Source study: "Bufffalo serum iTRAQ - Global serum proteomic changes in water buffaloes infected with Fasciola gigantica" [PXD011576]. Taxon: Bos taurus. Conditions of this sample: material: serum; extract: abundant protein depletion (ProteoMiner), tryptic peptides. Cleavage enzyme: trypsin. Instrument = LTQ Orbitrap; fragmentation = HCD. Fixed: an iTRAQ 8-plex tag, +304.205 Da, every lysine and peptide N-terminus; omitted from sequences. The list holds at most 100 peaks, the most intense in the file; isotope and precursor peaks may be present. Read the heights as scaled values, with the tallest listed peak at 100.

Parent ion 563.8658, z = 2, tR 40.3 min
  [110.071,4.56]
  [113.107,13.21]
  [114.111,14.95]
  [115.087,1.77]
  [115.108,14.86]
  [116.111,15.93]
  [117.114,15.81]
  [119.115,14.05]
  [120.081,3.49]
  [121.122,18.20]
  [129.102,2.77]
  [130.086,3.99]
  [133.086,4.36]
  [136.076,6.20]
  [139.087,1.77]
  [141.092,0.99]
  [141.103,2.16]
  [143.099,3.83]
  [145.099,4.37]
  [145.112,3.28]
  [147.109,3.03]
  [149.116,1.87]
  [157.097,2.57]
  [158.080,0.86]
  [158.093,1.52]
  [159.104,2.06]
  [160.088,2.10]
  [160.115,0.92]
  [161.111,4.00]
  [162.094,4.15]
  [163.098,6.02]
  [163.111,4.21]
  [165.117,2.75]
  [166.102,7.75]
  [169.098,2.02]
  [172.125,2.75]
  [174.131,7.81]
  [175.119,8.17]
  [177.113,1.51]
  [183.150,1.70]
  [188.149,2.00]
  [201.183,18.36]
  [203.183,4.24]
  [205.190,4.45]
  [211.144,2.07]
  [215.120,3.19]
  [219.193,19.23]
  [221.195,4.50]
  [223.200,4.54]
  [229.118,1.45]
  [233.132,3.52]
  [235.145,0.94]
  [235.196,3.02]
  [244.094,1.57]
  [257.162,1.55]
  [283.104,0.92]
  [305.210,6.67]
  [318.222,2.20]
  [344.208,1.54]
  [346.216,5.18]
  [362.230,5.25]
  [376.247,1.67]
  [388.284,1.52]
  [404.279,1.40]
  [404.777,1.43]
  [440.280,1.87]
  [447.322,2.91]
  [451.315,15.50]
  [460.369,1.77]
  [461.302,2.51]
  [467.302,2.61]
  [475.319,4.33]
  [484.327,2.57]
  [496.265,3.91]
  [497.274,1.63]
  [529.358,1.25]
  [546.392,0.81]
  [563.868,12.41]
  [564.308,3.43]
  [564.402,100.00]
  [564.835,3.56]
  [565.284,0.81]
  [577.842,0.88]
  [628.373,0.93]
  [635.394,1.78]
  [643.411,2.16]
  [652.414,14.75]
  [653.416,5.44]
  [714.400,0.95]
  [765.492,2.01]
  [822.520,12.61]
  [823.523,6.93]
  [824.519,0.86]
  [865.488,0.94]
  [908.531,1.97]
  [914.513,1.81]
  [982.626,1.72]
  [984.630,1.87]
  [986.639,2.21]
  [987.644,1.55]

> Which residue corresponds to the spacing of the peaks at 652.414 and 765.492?
Taking the difference yields 113.078, in agreement with leucine or isoleucine (L/I), residue mass 113.084.

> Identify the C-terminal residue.
R, arginine.

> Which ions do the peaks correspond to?
175.119 is y1+, 484.327 is y4+, 652.414 is y6+, 765.492 is y7+, 362.230 is b1+, 475.319 is b2+, 643.411 is b4+, 158.093 is y1-NH3+, 257.162 is y2-NH3+, 467.302 is y4-NH3+, 635.394 is y6-NH3+, 447.322 is a2+, 563.868 is precursor++, 113.107 is tag reporter, 114.111 is tag reporter, 115.108 is tag reporter, 116.111 is tag reporter, 117.114 is tag reporter, 119.115 is tag reporter, 121.122 is tag reporter, 653.416 is y6+ M+1

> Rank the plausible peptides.
GLPAPIVR
Est. probability: 95%

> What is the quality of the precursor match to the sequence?
m/z calculated: 563.8661. Resulting error: -0.6 ppm.

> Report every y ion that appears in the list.
y1, y4, y6 and y7.

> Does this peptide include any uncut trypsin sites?
No.